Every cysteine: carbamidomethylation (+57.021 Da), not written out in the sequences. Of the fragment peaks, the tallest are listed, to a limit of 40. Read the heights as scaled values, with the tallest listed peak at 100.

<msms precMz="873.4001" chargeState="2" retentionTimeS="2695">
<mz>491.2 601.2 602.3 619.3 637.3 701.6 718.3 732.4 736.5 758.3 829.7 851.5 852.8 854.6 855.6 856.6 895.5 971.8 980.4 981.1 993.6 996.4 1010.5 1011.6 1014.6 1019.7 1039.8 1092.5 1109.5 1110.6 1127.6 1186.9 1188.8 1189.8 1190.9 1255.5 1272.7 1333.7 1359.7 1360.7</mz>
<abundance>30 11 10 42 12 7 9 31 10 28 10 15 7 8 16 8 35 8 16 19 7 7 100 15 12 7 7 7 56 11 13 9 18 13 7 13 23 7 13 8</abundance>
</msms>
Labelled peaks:
m/z 1010.5: y8
m/z 1109.5: y9
m/z 619.3: y5 or b6-H2O
m/z 895.5: y7
m/z 732.4: y6
m/z 491.2: y4
m/z 1272.7: y10
m/z 1011.6: y8 M+1
m/z 851.5: b8
m/z 1255.5: b11 or y10-NH3
m/z 1127.6: b10
m/z 1359.7: y11
m/z 1014.6: b9
m/z 637.3: b6
m/z 1110.6: y9 M+1
m/z 601.2: y5-H2O
m/z 736.5: b7
m/z 718.3: b7-H2O
m/z 1360.7: y11 M+1
m/z 1092.5: y9-NH3
m/z 996.4: b9-H2O
m/z 993.6: y8-NH3
Best hit: VSAESYVDYLQNSDR (confidence 99%)
Elemental formula: C74H112N20O29; Calculated mass: 1744.7904 Da; Share of listed intensity explained: 70%; Bonds covered: 8 of 14; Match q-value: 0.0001; From protein: REH2-associated factor 2 (H2F2, Q584U2); Position in protein: 14-28; Organism: Trypanosoma brucei

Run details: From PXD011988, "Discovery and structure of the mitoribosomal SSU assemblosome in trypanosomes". The analysed material came from Trypanosoma brucei brucei TREU927. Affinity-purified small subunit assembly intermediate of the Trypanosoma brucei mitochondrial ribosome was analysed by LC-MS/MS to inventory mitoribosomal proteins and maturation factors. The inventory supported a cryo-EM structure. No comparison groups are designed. The sample: strain: TREU927; material: affinity-purified mitoribosomal small subunit assembly intermediate. Proteins were cut into peptides with trypsin. The measurements were made on LTQ Orbitrap Elite. Fragments were measured at unit resolution, so match them within 0.5 m/z.